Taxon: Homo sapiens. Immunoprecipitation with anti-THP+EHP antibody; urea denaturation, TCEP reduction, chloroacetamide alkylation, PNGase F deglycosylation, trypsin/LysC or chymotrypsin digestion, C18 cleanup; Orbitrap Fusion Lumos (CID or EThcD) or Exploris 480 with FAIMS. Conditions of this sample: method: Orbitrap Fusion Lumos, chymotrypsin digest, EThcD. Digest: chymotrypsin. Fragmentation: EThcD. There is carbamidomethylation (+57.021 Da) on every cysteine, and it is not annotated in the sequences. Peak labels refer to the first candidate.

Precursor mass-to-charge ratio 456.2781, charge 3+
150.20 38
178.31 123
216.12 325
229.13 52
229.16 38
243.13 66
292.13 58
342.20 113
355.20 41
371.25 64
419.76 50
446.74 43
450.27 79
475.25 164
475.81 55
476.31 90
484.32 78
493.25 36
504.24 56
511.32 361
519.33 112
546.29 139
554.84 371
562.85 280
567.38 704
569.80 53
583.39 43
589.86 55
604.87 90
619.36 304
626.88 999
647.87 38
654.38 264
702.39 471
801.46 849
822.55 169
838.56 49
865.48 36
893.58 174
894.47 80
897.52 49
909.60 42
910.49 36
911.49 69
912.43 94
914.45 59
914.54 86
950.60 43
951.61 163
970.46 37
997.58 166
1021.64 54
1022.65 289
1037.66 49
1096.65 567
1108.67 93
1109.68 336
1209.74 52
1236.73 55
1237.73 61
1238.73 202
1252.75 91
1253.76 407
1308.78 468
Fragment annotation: 243.13 = b2, 371.25 = z3, 450.27 = parent-H2O+++, 475.25 = c5, 475.81 = z9++, 484.32 = y4, 511.32 = z10++, 519.33 = y10++, 546.29 = c6, 554.84 = z11++, 562.85 = y11++, 567.38 = z5, 583.39 = y5, 619.36 = z12++, 626.88 = c12++, 702.39 = c7, 801.46 = c8, 822.55 = z7, 838.56 = y7, 893.58 = z8, 909.60 = y8, 950.60 = z9, 951.61 = z9+H, 997.58 = c10, 1021.64 = z10, 1022.65 = z10+H, 1037.66 = y10, 1096.65 = c11, 1108.67 = z11, 1109.68 = z11+H, 1238.73 = z12+H, 1252.75 = c12
First choice: LESAGARVVPVRL - 0.99
PTMs: none | Elemental formula: C60H107N19O17 | Precursor mass error: +2.4 ppm | Intensity explained: 71% | Protein's organism: Homo sapiens | Observed mass: 1365.812 Da